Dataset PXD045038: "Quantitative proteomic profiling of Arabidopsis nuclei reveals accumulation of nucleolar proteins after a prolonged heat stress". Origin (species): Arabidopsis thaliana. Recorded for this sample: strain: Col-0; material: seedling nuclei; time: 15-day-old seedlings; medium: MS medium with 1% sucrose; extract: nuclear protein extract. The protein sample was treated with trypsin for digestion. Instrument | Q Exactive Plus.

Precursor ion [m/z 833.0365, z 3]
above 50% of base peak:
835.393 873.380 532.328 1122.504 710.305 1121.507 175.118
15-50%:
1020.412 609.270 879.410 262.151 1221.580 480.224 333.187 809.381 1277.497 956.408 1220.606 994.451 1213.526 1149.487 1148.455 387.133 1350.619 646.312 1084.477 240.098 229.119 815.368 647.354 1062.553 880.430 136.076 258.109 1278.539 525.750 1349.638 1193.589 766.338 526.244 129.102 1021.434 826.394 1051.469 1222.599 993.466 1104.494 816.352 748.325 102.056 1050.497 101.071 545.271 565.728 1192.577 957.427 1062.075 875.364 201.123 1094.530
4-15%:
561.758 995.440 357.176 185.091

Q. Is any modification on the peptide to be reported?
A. Yes. To report: oxidation on M14 and oxidation on M18.

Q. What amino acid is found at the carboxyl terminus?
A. Arginine (R).

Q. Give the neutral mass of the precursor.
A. 2496.088 Da. Working: subtract the proton mass 1.00728 from the m/z, then multiply by 3.

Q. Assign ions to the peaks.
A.
imm. Q	101.071
a1	102.056
imm. Y	136.076
y1	175.118
int VE-CO	201.123
int VE	229.119
int EQ-H2O	240.098
int EQ	258.109
y2	262.151
y3	333.187
int VEQ	357.176
y4	480.224
b9^2+	525.750
y5-CH4SO	545.271
y9-H2O^2+	565.728
y5	609.270
y6-CH4SO	646.312
y6	710.305
b6-H2O	748.325
b6	766.338
y7-CH4SO	809.381
y7	873.380
b7	879.410
y8-CH4SO	956.408
b8	993.466
y8	1020.412
b9	1050.497
y9-CH4SO	1084.477
b10-NH3	1104.494
b10	1121.507
b10 isotope	1122.504
y9	1148.455
b11	1220.606
y10	1277.497
b12	1349.638

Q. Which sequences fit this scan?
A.
#1 EYRDTTLNGAVEQM[Oxidation]YTEM[Oxidation]ASR 99%

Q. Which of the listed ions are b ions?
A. b6, b7, b8, b9, b10, b11 and b12.

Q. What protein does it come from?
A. Large ribosomal subunit protein eL20y (RPL18AB, P51418), residues 95 to 115 (not unique: other genes encoding it, 5).

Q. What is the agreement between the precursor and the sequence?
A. Error in ppm: -0.8 (calculated m/z 833.0372).

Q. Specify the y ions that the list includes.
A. y1, y2, y3, y4, y5, y6, y7, y8, y9 and y10.